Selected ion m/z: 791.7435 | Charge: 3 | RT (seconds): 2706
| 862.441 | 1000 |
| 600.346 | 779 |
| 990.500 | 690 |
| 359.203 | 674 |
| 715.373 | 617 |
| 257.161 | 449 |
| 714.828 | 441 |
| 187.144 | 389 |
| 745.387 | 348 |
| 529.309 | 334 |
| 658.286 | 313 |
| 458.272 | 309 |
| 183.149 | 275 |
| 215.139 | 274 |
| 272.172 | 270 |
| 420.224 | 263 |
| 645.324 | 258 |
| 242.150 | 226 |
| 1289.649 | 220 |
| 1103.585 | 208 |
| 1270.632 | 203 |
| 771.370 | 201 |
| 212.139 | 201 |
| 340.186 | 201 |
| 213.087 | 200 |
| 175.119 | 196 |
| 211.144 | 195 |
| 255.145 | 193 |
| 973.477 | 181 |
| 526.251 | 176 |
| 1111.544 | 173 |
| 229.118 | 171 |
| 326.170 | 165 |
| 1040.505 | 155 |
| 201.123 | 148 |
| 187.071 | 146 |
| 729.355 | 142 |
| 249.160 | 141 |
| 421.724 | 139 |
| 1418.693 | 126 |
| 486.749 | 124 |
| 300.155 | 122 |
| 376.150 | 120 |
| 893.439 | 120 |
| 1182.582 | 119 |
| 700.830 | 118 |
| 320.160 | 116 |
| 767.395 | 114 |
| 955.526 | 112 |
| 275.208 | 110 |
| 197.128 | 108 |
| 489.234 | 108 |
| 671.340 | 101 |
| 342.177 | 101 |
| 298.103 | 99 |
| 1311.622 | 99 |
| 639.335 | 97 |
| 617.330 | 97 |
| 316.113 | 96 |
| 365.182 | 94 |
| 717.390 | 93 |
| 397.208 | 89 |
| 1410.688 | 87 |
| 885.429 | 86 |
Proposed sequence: [Carbamidomethyl]-AKYPDLPIEGELQFDAAVSPR (55%); else AK[Carbamidomethyl]YPDLPIEGELQFDAAVSPR (15%); else something else (30%)
Localization is not certain.
Neutral mass: 2372.209 Da
Ion assignments (first sequence): {"175.119": "y1", "183.149": "int(LP-CO)", "187.071": "int(EG)", "201.123": "int(DL-CO)", "211.144": "int(LP)", "213.087": "int(PD)", "229.118": "int(DL)", "242.150": "int(LQ)", "255.145": "y2-NH3", "257.161": "b2", "272.172": "y2", "298.103": "int(EGE-H2O)", "300.155": "int(IEG)", "316.113": "int(EGE)", "326.170": "int(PDL)", "340.186": "int(PIE)", "342.177": "y3-NH3", "359.203": "y3", "376.150": "int(YPD)", "397.208": "int(PIEG)", "420.224": "b3", "421.724": "b7 2+", "458.272": "y4", "486.749": "y9-H2O 2+", "489.234": "int(YPDL)", "526.251": "int(PIEGE)", "529.309": "y5", "600.346": "y6", "639.335": "int(PIEGEL)", "645.324": "y12 2+", "715.373": "y7", "717.390": "a6", "745.387": "b6", "862.441": "y8", "955.526": "b8", "973.477": "y9-NH3", "990.500": "y9", "1103.585": "y10", "1270.632": "b11", "1289.649": "y12", "1418.693": "y13"}

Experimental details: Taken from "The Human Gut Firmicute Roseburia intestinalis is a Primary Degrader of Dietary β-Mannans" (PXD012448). Material from Roseburia intestinalis L1-82 was analysed. Mid-exponential cultures; bead-beating lysis, TCA precipitation, SDS-PAGE cut into five slices, in-gel tryptic digestion, C18 ZipTip desalting; nanoLC-MS/MS on Q Exactive; MaxQuant label-free quantification. Sample conditions: strain: L1-82; genome: PRJNA30005; medium: YCFA with 0.5% glucose; time: mid-exponential phase. The digesting enzyme was trypsin. The mass spectrometer used was Q Exactive, with HCD as the fragmentation method.